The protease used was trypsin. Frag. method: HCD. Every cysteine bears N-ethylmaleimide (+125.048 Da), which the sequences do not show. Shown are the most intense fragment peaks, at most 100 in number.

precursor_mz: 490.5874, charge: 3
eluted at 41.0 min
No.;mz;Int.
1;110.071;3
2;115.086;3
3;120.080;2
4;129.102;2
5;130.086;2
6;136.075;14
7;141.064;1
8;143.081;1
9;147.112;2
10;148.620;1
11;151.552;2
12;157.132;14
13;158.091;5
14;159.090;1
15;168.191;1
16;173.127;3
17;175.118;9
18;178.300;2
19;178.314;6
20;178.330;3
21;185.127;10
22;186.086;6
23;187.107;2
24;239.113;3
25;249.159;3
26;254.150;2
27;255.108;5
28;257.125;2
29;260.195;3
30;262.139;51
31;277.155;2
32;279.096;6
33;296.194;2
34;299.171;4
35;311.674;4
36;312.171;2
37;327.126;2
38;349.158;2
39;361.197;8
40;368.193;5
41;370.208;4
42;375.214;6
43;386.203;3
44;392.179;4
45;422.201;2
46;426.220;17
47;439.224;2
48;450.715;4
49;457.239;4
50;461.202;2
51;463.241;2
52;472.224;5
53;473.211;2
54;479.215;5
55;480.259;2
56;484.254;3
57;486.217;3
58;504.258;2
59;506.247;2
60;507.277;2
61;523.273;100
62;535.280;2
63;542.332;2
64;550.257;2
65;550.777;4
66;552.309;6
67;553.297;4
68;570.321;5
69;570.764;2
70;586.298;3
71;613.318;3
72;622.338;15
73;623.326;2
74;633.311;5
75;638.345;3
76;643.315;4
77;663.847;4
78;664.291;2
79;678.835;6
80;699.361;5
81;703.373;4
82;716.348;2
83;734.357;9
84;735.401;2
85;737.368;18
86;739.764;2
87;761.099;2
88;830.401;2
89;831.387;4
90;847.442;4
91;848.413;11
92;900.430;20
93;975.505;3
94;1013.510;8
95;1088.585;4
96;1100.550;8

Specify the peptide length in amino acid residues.
Number of residues: 14.

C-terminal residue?
Arginine, R.

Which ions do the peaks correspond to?
110.071 -> imm. H, 136.075 -> imm. Y, 157.132 -> a2, 158.091 -> y1-NH3, 175.118 -> y1, 185.127 -> b2, 186.086 -> internal AN, 249.159 -> internal LY-CO, 254.150 -> internal VPG, 257.125 -> internal ANA, 262.139 -> y5++, 277.155 -> internal LY, 279.096 -> internal YD, 299.171 -> b3, 311.674 -> y6++, 349.158 -> internal PGGH, 370.208 -> b4, 386.203 -> internal NASL, 392.179 -> internal LYD, 426.220 -> y4, 439.224 -> b5-H2O, 450.715 -> y8++, 457.239 -> b5, 479.215 -> internal SLYD, 506.247 -> y5-NH3, 523.273 -> y5, 542.332 -> a6, 550.777 -> y10++, 552.309 -> b6-H2O, 553.297 -> b6-NH3, 570.321 -> b6, 586.298 -> y11++, 622.338 -> y6, 643.315 -> y12++, 678.835 -> y13++, 737.368 -> y7, 830.401 -> b8-H2O, 831.387 -> b8-NH3, 848.413 -> b8, 900.430 -> y8, 1013.510 -> y9, 1100.550 -> y10

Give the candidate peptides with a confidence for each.
1. LANASLYDVPGGHR - 99%

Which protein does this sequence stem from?
Prohibitin (Rt10032_c11g4493, A0A511KKS8, Rhodotorula toruloides), residues 20 to 33; it is shared, with other genes numbering 2.